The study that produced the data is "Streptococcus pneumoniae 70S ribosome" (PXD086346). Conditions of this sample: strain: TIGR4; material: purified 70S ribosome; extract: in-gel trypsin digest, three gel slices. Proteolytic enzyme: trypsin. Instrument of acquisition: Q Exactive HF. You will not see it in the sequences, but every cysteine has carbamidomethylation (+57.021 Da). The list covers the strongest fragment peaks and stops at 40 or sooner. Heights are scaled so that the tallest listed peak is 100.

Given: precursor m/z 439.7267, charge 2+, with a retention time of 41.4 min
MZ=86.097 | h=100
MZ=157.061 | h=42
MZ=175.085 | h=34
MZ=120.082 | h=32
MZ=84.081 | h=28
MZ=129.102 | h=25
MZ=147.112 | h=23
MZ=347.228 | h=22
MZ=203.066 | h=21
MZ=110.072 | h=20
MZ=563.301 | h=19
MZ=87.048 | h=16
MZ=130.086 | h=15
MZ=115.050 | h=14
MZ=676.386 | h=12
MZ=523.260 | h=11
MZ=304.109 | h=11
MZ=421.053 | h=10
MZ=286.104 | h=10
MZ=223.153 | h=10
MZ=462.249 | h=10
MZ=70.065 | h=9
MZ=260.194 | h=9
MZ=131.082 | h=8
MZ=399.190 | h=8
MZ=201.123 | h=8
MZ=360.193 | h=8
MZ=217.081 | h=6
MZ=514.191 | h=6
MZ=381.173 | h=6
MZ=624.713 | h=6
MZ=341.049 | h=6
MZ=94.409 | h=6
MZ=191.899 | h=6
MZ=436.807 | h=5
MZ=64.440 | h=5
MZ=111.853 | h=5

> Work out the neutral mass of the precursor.
877.439 Da, the result of (m/z minus 1.00728) times 2.

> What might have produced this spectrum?
SDLTDSLK
Reliability: almost certain
Close rivals: none

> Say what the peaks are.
{"y1": 147.112, "y2": 260.194, "y3": 347.228, "y4": 462.249, "y5": 563.301, "y6": 676.386, "b2": 203.066, "y1-H2O": 129.102, "y1-NH3": 130.086, "b4-H2O": 399.190, "internal SL": 201.123, "internal TD": 217.081, "imm(K-NH3)": 84.081, "imm(L/I)": 86.097}

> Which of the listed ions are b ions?
b2.

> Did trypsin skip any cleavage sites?
Zero missed sites.

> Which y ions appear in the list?
y1, y2, y3, y4, y5 and y6.